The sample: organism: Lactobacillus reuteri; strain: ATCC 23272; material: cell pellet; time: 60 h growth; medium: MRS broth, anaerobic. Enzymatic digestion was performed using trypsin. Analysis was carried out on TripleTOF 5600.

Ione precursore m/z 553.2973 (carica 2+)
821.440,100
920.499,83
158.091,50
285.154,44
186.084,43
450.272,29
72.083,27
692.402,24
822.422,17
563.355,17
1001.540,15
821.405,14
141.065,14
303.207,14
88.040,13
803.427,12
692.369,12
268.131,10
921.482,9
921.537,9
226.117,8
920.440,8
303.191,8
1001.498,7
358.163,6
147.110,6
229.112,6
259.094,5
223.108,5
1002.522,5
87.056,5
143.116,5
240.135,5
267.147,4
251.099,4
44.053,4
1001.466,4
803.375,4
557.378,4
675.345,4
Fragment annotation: 147.110: y1 +K, 303.207: y3 +GV, 450.272: y4 +F, 563.355: y5 +I, 692.402: y6 +E, 821.440: y7 +E, 920.499: y8 +V, 186.084: b2 +NA, 285.154: b3 +V, 803.375: b7, 675.345: y6-NH3, 803.427: y7-H2O, 267.147: b3-H2O, 268.131: b3-NH3, 87.056: a1, 158.091: a2, 259.094: int. EE, 358.163: int. VEE, 72.083: immonium V
Peptide call: NAVEEIFGVK
Assignment confidence: confident, 99%
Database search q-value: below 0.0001
Source protein: Large ribosomal subunit protein uL23 (rplW, A5VLK3)
Neutral mass: 1104.580 Da